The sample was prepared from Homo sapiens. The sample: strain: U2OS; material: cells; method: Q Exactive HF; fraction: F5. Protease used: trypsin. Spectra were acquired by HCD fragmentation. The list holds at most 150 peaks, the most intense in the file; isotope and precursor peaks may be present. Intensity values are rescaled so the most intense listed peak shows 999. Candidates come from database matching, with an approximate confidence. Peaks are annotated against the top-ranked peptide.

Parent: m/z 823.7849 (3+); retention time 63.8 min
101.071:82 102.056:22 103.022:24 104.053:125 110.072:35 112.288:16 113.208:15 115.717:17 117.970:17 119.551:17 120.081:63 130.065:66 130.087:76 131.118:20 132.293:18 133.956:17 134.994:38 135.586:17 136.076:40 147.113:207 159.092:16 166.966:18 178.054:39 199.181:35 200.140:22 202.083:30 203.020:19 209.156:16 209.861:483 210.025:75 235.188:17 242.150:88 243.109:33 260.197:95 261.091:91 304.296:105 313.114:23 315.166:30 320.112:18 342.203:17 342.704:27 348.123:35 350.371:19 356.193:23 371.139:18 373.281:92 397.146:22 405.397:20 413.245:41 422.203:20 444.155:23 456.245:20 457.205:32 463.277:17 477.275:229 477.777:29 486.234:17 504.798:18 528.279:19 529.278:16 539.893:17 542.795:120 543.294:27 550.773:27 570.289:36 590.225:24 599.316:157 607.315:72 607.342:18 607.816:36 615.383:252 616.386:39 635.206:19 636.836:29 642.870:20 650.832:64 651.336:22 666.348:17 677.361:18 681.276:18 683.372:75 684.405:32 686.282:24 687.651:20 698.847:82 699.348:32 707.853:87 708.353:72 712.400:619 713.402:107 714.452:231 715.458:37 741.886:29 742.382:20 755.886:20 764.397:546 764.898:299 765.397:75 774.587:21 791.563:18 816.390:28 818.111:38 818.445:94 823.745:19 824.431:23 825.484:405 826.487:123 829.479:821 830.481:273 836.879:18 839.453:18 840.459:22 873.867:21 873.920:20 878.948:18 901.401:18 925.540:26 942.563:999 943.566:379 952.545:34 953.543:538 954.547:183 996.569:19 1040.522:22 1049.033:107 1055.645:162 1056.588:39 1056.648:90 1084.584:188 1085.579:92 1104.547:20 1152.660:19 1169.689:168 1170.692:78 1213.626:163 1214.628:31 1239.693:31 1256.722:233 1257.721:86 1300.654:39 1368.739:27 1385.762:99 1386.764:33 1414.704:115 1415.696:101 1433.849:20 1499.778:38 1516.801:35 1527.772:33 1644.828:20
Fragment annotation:
| m/z | ion |
|---|---|
| 101.071 | Imm-Q |
| 102.056 | Imm-E |
| 104.053 | Imm-M |
| 130.087 | y1-NH3 |
| 147.113 | y1 |
| 202.083 | int(SN) |
| 242.150 | int(LQ) |
| 243.109 | int(NQ) |
| 260.197 | y2 |
| 261.091 | int(ME) |
| 315.166 | int(SNL) |
| 342.203 | int(LLD) |
| 348.123 | int(MES) |
| 356.193 | int(NQI) |
| 373.281 | y3 |
| 413.245 | b7++ |
| 456.245 | int(NLLD) |
| 457.205 | int(DVNQ) |
| 463.277 | y8-NH3++ |
| 477.275 | b8++ |
| 477.777 | b8++ isotope |
| 486.234 | int(REEA) |
| 528.279 | b4 |
| 542.795 | b9++ |
| 543.294 | b9++ isotope |
| 599.316 | b5 |
| 607.315 | b10++ |
| 607.816 | b10++ isotope |
| 615.383 | y5 |
| 616.386 | y5 isotope |
| 650.832 | b11++ |
| 651.336 | b11++ isotope |
| 684.405 | a6 |
| 698.847 | b12-H2O++ |
| 699.348 | b12-H2O++ isotope |
| 707.853 | b12++ |
| 708.353 | b12++ isotope |
| 712.400 | b6 |
| 713.402 | b6 isotope |
| 714.452 | y6 |
| 715.458 | y6 isotope |
| 755.886 | b13-NH3++ |
| 764.397 | b13++ |
| 764.898 | b13++ isotope |
| 765.397 | b13++ 2nd isotope |
| 818.111 | precursor-NH3+++ |
| 818.445 | precursor-NH3+++ isotope |
| 825.484 | b7 |
| 826.487 | b7 isotope |
| 829.479 | y7 |
| 830.481 | y7 isotope |
| 925.540 | y8-NH3 |
| 942.563 | y8 |
| 943.566 | y8 isotope |
| 953.543 | b8 |
| 954.547 | b8 isotope |
| 1040.522 | b18-NH3++ |
| 1049.033 | b18++ |
| 1055.645 | y9 |
| 1056.588 | a9 |
| 1056.648 | y9 isotope |
| 1084.584 | b9 |
| 1085.579 | b9 isotope |
| 1152.660 | y10-NH3 |
| 1169.689 | y10 |
| 1170.692 | y10 isotope |
| 1213.626 | b10 |
| 1214.628 | b10 isotope |
| 1239.693 | y11-NH3 |
| 1256.722 | y11 |
| 1257.721 | y11 isotope |
| 1300.654 | b11 |
| 1368.739 | y12-NH3 |
| 1385.762 | y12 |
| 1386.764 | y12 isotope |
| 1414.704 | b12 |
| 1415.696 | b12 isotope |
| 1499.778 | y13-NH3 |
| 1516.801 | y13 |
| 1527.772 | b13 |
Candidate: LREEAILQMESNLLDVNQIIK
Conf.: 99%
Next best: none in contention
Modified residues: none
Formula: C107H185N29O35S
Mass error: +0.8 ppm
Explained intensity: 82%
Cleavages seen: 16 of 20
Source protein: t-SNARE domain-containing protein 1 (TSNARE1, Q96NA8)
Location: 421-441
Neutral mass: 2468.333 Da